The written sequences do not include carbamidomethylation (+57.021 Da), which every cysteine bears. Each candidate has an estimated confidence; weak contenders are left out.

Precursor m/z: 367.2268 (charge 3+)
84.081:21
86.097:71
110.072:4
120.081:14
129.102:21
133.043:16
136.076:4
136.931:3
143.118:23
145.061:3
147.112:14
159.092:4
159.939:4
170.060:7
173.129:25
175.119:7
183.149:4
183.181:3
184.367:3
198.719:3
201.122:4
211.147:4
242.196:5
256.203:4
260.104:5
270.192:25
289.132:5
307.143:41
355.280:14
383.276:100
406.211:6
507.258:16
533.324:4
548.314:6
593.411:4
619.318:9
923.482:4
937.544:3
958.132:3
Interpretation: RILPLTVCK, probability 99%
Precursor error: +0.2 ppm; Share of listed intensity explained: 76%; Cleavages seen: 6 of 8; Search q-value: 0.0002; Source protein: Complement component C7 (C7, P10643); Order not shown by the fragments: R1-I2, P4-L5
Fragment matches:
383.276: b3
86.097: imm L/I
307.143: y2
173.129: int. TV-CO
270.192: b2
84.081: imm K-NH3
129.102: y1-H2O
507.258: y4
133.043: imm C(cam)
355.280: a3
147.112: y1
406.211: y3
242.196: a2
260.104: int. VC
289.132: y2-H2O
201.122: int. TV
593.411: b5

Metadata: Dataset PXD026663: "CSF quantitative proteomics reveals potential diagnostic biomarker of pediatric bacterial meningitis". This sample is of Homo sapiens origin. Sample conditions: material: cerebrospinal fluid. Digestion was done with trypsin. Instrument | Q Exactive. Fragments with a clear isotope pattern were recalculated as singly charged ions.